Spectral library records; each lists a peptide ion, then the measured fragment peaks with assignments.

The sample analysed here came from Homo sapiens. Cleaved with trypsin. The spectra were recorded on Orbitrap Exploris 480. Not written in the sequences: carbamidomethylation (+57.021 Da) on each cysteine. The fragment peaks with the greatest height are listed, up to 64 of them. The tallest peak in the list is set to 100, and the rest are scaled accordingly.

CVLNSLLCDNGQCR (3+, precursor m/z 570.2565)
120.081 / 9
131.118 / 9
133.043 / 63 <a1>
165.103 / 6
169.097 / 4
175.119 / 18 <y1>
185.056 / 6
226.433 / 16
226.465 / 21
228.134 / 7 <internal LN>
232.112 / 39
260.106 / 33 <b2>
274.122 / 7 <internal LC>
276.066 / 15 <internal CD>
287.143 / 6
297.157 / 9 <internal LNS-H2O>
308.107 / 7
315.167 / 16 <internal LNS>
318.124 / 6 <y2-NH3>
328.170 / 5
335.148 / 14 <y2>
343.145 / 4
373.190 / 18 <b3>
383.233 / 4
390.106 / 4 <internal CDN>
407.229 / 6
442.215 / 12
446.171 / 6
446.656 / 9 <y7-NH3^2+>
455.170 / 12 <y7^2+>
463.209 / 10 <y3>
465.249 / 5
483.252 / 4
487.233 / 11 <b4>
503.204 / 5 <y4-NH3>
520.230 / 46 <y4>
529.250 / 5
555.296 / 7
556.253 / 26 <b5-H2O>
557.241 / 13 <b5-NH3>
574.264 / 52 <b5>
617.245 / 12 <y5-NH3>
624.316 / 5
634.271 / 59 <y5>
641.342 / 6
642.335 / 8
652.322 / 6
659.356 / 7 <a6>
669.343 / 11 <b6-H2O>
670.331 / 15
671.326 / 4
687.356 / 14 <b6>
732.266 / 14 <y6-NH3>
733.424 / 6
749.300 / 66 <y6>
783.409 / 4 <b7-NH3>
832.486 / 8
833.502 / 5
891.321 / 10 <y7-H2O>
892.307 / 24 <y7-NH3>
909.330 / 100 <y7>
909.550 / 6
1005.392 / 10 <y8-NH3>
1022.412 / 26 <y8>
Certainty: high